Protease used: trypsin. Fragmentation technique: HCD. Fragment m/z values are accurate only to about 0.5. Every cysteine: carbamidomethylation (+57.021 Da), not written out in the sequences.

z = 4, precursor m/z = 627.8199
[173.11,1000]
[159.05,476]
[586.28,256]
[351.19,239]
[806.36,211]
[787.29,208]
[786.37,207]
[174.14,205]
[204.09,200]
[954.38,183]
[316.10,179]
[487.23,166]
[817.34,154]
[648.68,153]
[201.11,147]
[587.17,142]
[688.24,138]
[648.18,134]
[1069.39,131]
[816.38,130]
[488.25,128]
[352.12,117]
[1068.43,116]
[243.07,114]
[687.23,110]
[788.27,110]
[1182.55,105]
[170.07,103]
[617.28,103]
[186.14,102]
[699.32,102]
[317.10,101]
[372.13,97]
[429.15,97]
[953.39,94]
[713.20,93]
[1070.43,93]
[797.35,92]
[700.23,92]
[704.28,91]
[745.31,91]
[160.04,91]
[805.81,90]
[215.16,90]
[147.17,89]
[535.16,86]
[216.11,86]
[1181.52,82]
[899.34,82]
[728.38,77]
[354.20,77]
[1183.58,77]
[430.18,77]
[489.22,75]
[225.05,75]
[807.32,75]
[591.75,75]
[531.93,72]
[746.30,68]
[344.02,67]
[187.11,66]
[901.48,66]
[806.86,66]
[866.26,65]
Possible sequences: {"TVGGKEDVIWELLN(+0.98)HAQEHFGK": "tentative, 60%", "TVGGKEDVIWELLNHAQ(+0.98)EHFGK": "tentative, 40%"}
Observed mass: 2507.250 Da
Ion assignments under the best match:
147.17  y_1
204.09  y_2
351.19  y_3
488.25  y_4
617.28  y_5
745.31  y_6
816.38  y_7
953.39  y_8
1068.43  y_9
1181.52  y_10
591.75  y_10^2
201.11  b_2
687.23  b_7
344.02  b_7^2
786.37  b_8
899.34  b_9
186.14  y_2-18
728.38  y_6-17
173.11  a_2
159.05  immonium W